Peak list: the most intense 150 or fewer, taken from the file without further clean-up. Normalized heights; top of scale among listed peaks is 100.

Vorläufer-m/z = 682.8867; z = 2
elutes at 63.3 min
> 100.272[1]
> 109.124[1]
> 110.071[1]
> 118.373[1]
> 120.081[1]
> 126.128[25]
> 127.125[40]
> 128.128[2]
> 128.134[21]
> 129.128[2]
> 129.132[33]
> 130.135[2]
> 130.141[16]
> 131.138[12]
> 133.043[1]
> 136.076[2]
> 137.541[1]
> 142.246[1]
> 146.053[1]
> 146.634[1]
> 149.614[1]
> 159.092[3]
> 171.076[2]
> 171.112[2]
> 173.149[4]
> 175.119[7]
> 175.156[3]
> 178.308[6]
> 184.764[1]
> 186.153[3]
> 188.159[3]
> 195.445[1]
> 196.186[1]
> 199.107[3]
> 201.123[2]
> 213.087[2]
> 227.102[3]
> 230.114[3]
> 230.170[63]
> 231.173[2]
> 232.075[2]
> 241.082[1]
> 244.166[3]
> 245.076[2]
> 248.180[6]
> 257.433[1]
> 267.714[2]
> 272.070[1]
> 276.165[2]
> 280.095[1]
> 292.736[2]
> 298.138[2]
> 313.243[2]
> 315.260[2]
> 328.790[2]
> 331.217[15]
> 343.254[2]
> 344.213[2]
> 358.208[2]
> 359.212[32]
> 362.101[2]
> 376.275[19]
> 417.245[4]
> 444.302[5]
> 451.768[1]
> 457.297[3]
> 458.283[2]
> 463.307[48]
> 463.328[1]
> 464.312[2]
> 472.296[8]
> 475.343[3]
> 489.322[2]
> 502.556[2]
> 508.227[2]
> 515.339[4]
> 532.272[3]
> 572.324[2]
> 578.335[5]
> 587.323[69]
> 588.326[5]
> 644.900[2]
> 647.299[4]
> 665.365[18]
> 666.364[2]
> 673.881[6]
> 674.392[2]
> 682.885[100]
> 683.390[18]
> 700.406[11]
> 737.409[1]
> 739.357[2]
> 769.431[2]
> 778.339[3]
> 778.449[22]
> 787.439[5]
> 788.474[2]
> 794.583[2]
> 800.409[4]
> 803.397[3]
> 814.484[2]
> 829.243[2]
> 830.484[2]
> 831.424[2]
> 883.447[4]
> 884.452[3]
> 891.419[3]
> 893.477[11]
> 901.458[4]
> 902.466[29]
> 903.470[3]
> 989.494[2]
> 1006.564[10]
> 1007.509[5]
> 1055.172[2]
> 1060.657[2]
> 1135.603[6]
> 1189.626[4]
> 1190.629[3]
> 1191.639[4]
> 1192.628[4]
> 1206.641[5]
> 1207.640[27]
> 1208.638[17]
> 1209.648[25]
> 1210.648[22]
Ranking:
1) (+229.16)-ELDISDSK(+229.16) [confident, 99%]
Modified residues: a TMT 6/10/11-plex tag on the N-terminus and a TMT 6/10/11-plex tag on K8 | Intensity explained: 69% | Bond coverage: 7 of 7 | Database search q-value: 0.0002 | Source protein: NADPH--cytochrome P450 reductase (Por, P37040) | Neutral mass: 1363.759 Da | Specificity: one end was not made by the enzyme | Residues the ladder does not order: none
Identified fragments: 126.128 = reporter ion, 127.125 = reporter ion, 128.128 = reporter ion, 128.134 = reporter ion, 129.128 = reporter ion, 129.132 = reporter ion, 130.135 = reporter ion, 130.141 = reporter ion, 131.138 = reporter ion, 201.123 = internal-IS, 230.170 = cleaved tag, 231.173 = cleaved tag M+1, 331.217 = a(1), 359.212 = b(1), 376.275 = y(1), 444.302 = a(2), 463.307 = y(2), 464.312 = y(2) M+1, 472.296 = b(2), 578.335 = y(3), 587.323 = b(3), 588.326 = b(3) M+1, 665.365 = y(4), 666.364 = y(4) M+1, 673.881 = precursor-18^2, 682.885 = precursor^2, 683.390 = precursor^2 M+1, 700.406 = b(4), 769.431 = b(5)-18, 778.449 = y(5), 787.439 = b(5), 893.477 = y(6), 902.466 = b(6), 903.470 = b(6) M+1, 989.494 = b(7), 1006.564 = y(7)

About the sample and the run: The sample originates from Mus musculus. Recorded for this sample: material: jejunal tissue. Protease used: trypsin. The peptide ions were fragmented by HCD; the mass spectrometer was Orbitrap Fusion Lumos.